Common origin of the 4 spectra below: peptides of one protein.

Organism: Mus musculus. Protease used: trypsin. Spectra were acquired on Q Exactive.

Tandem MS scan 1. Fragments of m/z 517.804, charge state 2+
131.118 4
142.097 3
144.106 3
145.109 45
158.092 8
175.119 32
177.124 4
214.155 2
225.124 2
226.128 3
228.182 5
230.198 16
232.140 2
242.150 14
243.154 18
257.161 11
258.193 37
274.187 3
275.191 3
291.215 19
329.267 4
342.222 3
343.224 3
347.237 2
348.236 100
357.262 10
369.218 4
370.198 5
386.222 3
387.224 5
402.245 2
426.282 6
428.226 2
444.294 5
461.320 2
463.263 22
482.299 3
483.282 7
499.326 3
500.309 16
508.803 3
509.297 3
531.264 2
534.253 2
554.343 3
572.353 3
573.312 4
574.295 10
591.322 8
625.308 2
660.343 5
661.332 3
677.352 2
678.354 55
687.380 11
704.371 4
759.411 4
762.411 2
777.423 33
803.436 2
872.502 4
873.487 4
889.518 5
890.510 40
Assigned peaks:
291.215 y1
348.236 y2
463.263 y3
591.322 y4
678.354 y5
777.423 y6
258.193 b1
357.262 b2
444.294 b3
572.353 b4
687.380 b5
274.187 y1-17
573.312 y4-18
574.295 y4-17
660.343 y5-18
661.332 y5-17
759.411 y6-18
426.282 b3-18
554.343 b4-18
230.198 a1
329.267 a2
508.803 prec-18^2+
509.297 prec-17^2+
145.109 cleaved tag
Peptide matches:
  [iTRAQ4plex]-LVSQDGK[iTRAQ4plex] | highly likely

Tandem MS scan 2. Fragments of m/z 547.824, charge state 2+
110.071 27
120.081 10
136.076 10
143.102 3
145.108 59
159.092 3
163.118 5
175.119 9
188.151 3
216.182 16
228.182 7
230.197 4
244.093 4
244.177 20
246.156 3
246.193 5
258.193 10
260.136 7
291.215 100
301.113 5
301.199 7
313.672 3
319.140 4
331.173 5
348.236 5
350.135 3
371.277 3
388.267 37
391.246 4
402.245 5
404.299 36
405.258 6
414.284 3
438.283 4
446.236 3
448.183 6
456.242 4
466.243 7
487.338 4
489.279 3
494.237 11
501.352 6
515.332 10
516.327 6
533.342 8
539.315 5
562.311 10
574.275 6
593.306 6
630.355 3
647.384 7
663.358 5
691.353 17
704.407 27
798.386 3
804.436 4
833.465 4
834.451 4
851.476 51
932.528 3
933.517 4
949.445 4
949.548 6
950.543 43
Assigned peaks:
291.215 y1
404.299 y2
533.342 y3
647.384 y4
704.407 y5
851.476 y6
244.177 b1
391.246 b2
562.311 b4
691.353 b5
804.436 b6
515.332 y3-18
630.355 y4-17
833.465 y6-18
834.451 y6-17
216.182 a1
663.358 a5
539.315 prec-17^2+
244.093 internal-NE
301.113 internal-GNE
319.140 internal-FGN
448.183 internal-FGNE
120.081 immonium F
145.108 cleaved tag
Peptide matches:
  [iTRAQ4plex]-VFGNEIK[iTRAQ4plex] | almost certain

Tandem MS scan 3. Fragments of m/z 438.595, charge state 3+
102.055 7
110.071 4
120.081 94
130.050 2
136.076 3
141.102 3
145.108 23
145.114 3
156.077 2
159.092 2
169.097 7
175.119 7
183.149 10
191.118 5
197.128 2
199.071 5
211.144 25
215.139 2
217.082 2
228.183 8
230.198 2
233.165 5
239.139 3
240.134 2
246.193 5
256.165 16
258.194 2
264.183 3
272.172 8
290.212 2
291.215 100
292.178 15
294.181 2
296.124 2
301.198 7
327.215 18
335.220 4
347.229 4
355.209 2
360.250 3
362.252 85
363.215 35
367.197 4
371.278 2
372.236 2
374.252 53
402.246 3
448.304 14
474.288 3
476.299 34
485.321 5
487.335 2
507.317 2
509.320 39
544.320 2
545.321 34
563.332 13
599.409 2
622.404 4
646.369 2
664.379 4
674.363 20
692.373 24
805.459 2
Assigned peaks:
291.215 y1
362.252 y2
509.320 y3
622.404 y4
292.178 b1
363.215 b2
476.299 b3
563.332 b4
692.373 b5
805.459 b6
545.321 b4-18
674.363 b5-18
264.183 a1
335.220 a2
448.304 a3
664.379 a5
199.071 internal-SE-18
217.082 internal-SE
102.055 immonium E
120.081 immonium F
145.108 cleaved tag
Peptide matches:
  [iTRAQ4plex]-FAISELFAK[iTRAQ4plex] | almost certain

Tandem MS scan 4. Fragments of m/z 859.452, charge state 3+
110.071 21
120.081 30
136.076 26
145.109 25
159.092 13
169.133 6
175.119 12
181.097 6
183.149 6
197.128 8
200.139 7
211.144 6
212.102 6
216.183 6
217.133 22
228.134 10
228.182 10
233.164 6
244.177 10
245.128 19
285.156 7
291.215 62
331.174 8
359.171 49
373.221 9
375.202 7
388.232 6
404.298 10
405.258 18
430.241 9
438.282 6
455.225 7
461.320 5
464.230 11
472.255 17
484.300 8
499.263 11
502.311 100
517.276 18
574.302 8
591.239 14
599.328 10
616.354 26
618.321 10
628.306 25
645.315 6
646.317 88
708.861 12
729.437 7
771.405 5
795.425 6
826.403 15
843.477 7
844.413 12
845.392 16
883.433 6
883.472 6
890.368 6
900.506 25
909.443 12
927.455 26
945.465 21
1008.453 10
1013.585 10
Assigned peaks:
291.215 y1
405.258 y2
502.311 y3
616.354 y4
729.437 y5
843.477 y6
900.506 y7
1013.585 y8
244.177 b1
373.221 b2
430.241 b3
517.276 b4
646.317 b5
844.413 b7
945.465 b8
388.232 y2-17
484.300 y3-18
599.328 y4-17
883.472 y7-17
499.263 b4-18
628.306 b5-18
826.403 b7-18
927.455 b8-18
216.183 a1
618.321 a5
200.139 internal-NL-28
212.102 internal-NP
217.133 internal-PF-28
228.134 internal-NL
245.128 internal-PF
285.156 internal-IGN
359.171 internal-PFN
375.202 internal-FNL
472.255 internal-PFNL
120.081 immonium F
145.109 cleaved tag
Peptide matches:
  [iTRAQ4plex]-VEGSEPTTPFNLFIGNLNPNK[iTRAQ4plex] | highly likely

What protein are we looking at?
Nucleolin (Ncl, P09405).

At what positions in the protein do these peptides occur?
VEGSEPTTPFNLFIGNLNPNK (300-320), FAISELFAK (327-335), VFGNEIK (373-379), LVSQDGK (423-429).

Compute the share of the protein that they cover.
44 of 707 residues covered (6%).